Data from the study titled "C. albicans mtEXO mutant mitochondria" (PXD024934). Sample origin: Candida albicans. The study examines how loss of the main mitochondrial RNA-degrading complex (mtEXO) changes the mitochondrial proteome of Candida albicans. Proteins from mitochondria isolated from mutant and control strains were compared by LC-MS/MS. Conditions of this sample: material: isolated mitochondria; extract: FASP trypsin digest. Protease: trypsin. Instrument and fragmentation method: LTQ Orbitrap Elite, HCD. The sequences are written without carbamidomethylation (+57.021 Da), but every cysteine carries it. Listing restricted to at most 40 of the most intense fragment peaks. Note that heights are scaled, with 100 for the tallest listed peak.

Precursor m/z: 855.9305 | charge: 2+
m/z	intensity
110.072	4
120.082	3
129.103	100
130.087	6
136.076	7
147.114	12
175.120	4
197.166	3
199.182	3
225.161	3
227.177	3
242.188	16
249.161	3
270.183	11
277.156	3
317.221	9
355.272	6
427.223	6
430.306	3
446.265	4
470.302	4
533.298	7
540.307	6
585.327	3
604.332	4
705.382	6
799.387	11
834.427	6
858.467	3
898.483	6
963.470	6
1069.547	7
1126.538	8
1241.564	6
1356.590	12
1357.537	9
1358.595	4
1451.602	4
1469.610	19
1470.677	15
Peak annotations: 129.103 [y1-H2O], 130.087 [y1-NH3], 136.076 [immonium Y], 147.114 [y1], 225.161 [b2-NH3], 242.188 [b2], 317.221 [y3], 355.272 [b3], 446.265 [y4], 470.302 [b4], 533.298 [y5], 585.327 [b5], 604.332 [y6], 705.382 [y7], 799.387 [y14++], 834.427 [y8], 963.470 [y9], 1126.538 [y10], 1241.564 [y11], 1356.590 [y12]
Leading candidate: IKLDDYEETASEGIK - 99%
PTMs: none | Formula: C74H119N17O29 | Monoisotopic mass: 1709.8360 Da | Mass error: +6.1 ppm | Explained intensity: 67% | Bond coverage: 13 of 14 | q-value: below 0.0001 | Taxon: Candida albicans | Order not shown by the fragments: G13-I14